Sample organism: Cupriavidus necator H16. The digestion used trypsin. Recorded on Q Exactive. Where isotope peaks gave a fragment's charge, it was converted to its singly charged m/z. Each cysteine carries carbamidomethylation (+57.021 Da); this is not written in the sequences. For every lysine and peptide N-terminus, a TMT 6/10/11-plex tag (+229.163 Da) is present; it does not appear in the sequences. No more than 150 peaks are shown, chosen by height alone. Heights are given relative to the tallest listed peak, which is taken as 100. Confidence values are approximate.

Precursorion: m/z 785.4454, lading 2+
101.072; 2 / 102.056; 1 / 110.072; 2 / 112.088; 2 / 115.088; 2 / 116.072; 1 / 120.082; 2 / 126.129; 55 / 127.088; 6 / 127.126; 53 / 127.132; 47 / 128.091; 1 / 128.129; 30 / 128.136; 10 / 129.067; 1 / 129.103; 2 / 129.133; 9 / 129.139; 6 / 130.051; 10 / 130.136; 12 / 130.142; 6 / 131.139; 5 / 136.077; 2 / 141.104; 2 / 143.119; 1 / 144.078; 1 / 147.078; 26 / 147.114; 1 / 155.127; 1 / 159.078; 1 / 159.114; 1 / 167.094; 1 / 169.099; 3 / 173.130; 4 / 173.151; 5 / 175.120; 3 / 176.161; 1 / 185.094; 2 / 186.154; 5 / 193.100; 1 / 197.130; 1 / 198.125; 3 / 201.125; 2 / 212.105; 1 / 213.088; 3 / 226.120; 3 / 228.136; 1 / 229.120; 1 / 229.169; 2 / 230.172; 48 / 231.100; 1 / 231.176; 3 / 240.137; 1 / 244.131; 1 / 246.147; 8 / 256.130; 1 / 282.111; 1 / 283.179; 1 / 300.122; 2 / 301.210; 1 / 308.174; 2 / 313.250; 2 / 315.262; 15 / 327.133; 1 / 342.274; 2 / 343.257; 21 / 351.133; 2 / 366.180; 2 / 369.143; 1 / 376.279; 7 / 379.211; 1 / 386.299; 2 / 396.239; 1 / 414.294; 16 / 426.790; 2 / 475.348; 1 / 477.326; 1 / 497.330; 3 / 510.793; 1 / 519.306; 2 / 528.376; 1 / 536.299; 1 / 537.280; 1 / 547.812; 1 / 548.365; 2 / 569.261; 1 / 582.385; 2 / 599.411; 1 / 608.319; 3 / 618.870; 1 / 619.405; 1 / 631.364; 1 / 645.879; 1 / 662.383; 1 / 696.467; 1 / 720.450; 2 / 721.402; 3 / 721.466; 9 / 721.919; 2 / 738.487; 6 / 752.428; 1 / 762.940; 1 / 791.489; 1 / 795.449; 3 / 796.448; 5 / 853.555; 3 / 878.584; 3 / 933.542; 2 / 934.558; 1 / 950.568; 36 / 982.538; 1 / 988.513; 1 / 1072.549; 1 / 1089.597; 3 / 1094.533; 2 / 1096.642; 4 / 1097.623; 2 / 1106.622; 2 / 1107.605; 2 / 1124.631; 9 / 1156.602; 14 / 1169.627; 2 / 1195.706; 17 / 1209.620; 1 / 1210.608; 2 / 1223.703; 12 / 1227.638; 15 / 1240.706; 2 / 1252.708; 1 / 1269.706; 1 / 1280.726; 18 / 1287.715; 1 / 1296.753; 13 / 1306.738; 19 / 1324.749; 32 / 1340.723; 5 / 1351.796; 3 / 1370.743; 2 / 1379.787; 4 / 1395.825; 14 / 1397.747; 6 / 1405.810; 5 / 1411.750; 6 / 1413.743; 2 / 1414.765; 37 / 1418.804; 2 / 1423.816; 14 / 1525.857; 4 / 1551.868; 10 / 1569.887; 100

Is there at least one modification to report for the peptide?
No modifications to list.

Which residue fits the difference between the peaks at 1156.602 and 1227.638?
The gap comes to 71.036. The residue that fits is alanine (A), residue mass 71.037.

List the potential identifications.
IAPARPDSSVTVQ [secure]

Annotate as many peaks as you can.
[(101.072, "Imm-Q"), (112.088, "Imm-R-NH3"), (126.129, "tag reporter"), (127.126, "tag reporter"), (127.132, "tag reporter"), (128.129, "tag reporter"), (128.136, "tag reporter"), (129.067, "y1-H2O+"), (129.133, "tag reporter"), (129.139, "tag reporter"), (130.136, "tag reporter"), (130.142, "tag reporter"), (131.139, "tag reporter"), (147.078, "y1+"), (228.136, "y2-H2O+"), (229.120, "y2-NH3+"), (230.172, "intact tag"), (231.176, "intact tag M+1"), (240.137, "APA internal"), (246.147, "y2+"), (282.111, "PDS-H2O internal"), (300.122, "PDS internal"), (315.262, "a1+"), (343.257, "b1+"), (386.299, "a2+"), (396.239, "APAR internal"), (414.294, "b2+"), (510.793, "b8-NH3++"), (519.306, "b8++"), (537.280, "PARPD internal"), (582.385, "b4+"), (721.466, "b5-NH3+"), (738.487, "b5+"), (933.542, "b7-NH3+"), (950.568, "b7+"), (988.513, "y9+"), (1096.642, "a9+"), (1106.622, "b9-H2O+"), (1107.605, "b9-NH3+"), (1124.631, "b9+"), (1156.602, "y11+"), (1195.706, "a10+"), (1209.620, "y12-H2O+"), (1210.608, "y12-NH3+"), (1223.703, "b10+"), (1227.638, "y12+"), (1296.753, "a11+"), (1306.738, "b11-H2O+"), (1324.749, "b11+"), (1395.825, "a12+"), (1405.810, "b12-H2O+"), (1423.816, "b12+"), (1569.887, "p+")]

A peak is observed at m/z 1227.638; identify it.
m/z 1227.638 is identified as y12+, representing the last 12 residues (APARPDSSVTVQ), charge 1+.

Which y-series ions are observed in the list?
y1, y2, y9, y11 and y12.

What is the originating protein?
Hemolysin activation/secretion protein (H16_B0178, Q0K4U5), residues 41 to 53.

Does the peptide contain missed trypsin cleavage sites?
None were missed.